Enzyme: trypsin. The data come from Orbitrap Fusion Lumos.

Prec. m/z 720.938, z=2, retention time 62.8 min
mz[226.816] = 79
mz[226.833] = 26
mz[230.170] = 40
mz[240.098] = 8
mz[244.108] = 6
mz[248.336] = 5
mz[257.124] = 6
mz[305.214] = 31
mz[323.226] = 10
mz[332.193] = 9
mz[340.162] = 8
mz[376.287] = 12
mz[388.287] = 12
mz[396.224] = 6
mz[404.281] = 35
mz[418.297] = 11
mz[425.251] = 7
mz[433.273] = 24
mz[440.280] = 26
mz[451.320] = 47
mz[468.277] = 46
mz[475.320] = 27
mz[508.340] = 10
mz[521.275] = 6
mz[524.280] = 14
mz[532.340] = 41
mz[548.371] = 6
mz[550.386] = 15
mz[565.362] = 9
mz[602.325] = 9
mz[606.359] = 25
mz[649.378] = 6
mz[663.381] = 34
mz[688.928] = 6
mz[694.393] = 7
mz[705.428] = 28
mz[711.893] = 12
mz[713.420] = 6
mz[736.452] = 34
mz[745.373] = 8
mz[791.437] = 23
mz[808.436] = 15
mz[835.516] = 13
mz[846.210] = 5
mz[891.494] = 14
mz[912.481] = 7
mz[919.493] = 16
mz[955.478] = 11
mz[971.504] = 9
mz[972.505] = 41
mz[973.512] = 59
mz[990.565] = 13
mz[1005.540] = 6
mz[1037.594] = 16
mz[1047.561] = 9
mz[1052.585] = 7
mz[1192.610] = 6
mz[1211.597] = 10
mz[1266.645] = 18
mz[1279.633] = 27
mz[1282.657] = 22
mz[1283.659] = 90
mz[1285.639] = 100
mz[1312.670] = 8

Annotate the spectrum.
y1 +K[TMTpro] = 451.320, y2 +V = 550.386, y4 +GE = 736.452, y5 +V = 835.516, y7 +AM = 1037.594, b1 +[TMTpro]-V = 404.281, b2 +A = 475.320, b3 +M = 606.359, b4 +V = 705.428, b6 +GE = 891.494, b7 +V = 990.565, a1 = 376.287, whole tag = 305.214

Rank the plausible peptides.
[TMTpro]-VAMVGEVK[TMTpro]
Conf.: 99%
Next best: n/a

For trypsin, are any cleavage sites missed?
Count: 0.

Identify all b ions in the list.
b1, b2, b3, b4, b6 and b7.

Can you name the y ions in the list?
y1, y2, y4, y5 and y7.

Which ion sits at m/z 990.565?
m/z: 990.565 | Ion: b7 | Description: the first 7 residues (VAMVGEV), charge 1+